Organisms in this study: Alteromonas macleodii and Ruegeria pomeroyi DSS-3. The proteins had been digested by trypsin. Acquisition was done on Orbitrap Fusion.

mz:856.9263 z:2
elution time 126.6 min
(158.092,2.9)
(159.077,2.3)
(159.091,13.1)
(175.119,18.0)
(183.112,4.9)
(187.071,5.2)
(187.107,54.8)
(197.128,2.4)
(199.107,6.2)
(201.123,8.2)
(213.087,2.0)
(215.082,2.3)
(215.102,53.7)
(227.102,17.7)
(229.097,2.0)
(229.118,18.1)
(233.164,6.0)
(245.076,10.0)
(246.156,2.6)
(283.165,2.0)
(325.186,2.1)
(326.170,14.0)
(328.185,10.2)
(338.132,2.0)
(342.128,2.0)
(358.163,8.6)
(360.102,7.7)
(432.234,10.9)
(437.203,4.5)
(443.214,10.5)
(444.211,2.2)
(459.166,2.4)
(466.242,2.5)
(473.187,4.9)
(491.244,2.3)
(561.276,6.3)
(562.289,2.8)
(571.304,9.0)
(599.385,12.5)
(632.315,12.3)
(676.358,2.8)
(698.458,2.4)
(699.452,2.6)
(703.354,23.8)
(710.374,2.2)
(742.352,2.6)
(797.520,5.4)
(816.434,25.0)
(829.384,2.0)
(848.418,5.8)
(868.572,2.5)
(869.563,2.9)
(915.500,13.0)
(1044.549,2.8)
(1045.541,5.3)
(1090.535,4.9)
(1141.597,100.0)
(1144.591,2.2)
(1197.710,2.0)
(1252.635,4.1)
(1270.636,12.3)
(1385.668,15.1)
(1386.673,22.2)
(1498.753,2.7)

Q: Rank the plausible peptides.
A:
- DVLDEPEVLAAEWAR, almost certain, 99%

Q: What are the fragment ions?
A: 158.092 -> y1-NH3+; 159.091 -> immonium W; 175.119 -> y1+; 187.107 -> a2+; 199.107 -> int(EP-CO); 201.123 -> int(LD-CO); 215.102 -> b2+; 227.102 -> int(EP); 229.118 -> int(LD); 245.076 -> int(DE); 246.156 -> y2+; 326.170 -> int(PEV); 328.185 -> b3+; 342.128 -> int(DEP); 432.234 -> y3+; 443.214 -> b4+; 561.276 -> y4+; 571.304 -> y10++; 632.315 -> y5+; 703.354 -> y6+; 816.434 -> y7+; 848.418 -> prec-NH3++; 915.500 -> y8+; 1044.549 -> y9+; 1141.597 -> y10+; 1252.635 -> y11-H2O+; 1270.636 -> y11+; 1385.668 -> y12+; 1386.673 -> y12+ isotope; 1498.753 -> y13+

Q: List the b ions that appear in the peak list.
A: b2, b3 and b4.

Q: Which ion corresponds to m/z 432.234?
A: m/z 432.234 corresponds to y3+, i.e. the last 3 residues (WAR), charge 1+.

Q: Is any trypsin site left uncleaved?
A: Zero missed sites.

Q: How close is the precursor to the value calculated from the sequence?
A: The expected m/z is 856.9281, making the error -2.1 ppm.